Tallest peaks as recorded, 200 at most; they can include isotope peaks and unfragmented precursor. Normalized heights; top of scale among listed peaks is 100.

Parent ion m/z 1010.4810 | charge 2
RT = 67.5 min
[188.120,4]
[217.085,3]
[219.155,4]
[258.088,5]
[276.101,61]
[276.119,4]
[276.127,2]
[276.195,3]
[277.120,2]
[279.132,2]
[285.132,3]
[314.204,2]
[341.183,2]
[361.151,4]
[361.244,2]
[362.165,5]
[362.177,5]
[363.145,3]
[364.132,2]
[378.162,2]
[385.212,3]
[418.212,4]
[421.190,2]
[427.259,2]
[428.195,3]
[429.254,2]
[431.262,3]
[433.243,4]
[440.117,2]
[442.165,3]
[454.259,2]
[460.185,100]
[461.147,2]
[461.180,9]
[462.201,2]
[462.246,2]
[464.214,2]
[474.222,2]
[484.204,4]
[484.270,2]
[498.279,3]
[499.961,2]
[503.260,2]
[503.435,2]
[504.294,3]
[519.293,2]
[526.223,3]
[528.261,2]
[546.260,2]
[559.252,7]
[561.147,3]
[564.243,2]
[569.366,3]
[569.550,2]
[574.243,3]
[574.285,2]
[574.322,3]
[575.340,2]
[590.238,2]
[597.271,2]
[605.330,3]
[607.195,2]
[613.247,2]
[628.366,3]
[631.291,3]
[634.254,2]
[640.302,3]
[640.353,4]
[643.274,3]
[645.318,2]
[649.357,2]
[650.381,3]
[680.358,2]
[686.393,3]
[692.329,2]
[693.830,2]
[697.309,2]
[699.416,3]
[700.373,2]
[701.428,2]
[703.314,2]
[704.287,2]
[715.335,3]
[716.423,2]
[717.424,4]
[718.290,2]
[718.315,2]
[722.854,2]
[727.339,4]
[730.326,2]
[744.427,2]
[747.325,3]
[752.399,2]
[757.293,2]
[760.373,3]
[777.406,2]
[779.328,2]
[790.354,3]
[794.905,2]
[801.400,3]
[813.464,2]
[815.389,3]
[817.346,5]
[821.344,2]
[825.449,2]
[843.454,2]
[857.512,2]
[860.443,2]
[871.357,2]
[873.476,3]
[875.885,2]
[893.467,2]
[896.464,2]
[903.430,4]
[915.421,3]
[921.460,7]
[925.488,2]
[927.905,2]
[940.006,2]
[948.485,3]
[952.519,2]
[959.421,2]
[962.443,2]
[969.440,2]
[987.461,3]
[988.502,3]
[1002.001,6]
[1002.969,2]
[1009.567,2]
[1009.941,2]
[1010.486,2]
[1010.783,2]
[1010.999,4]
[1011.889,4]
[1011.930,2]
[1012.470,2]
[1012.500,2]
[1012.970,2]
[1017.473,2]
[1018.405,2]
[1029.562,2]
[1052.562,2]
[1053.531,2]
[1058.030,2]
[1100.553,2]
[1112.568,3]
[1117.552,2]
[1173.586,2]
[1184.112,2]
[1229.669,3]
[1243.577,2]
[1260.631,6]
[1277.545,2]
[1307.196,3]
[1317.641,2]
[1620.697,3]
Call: FVDVLGLEDESLSGVPSPC(cam)
Confidence: high
Formula: C88H138N20O32S; Monoisotopic mass: 2018.9507 Da; Intensity explained: 36%; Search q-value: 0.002; Observed mass: 2018.947 Da; Residues whose order the peaks leave open: F1-D3, V4-L5, G6-L7, S11-L12, S13-G14, P16-S17, P18-C19
Marked peaks: 258.088 -> y2-18, 276.101 -> y2, 341.183 -> int SGVP, 362.165 -> b3, 460.185 -> y4, 461.147 -> int EDES, 559.252 -> y5, 574.322 -> b5, 703.314 -> y7, 744.427 -> b7, 873.476 -> b8, 903.430 -> y9, 988.502 -> b9, 1010.486 -> parent^2, 1117.552 -> b10, 1317.641 -> b12

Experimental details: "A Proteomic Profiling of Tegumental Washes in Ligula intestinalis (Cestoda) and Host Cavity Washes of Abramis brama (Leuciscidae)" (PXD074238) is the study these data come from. Conditions of this sample: extract: PBS wash with protease inhibitors. The digesting enzyme was trypsin. The instrument in this experiment was timsTOF Pro.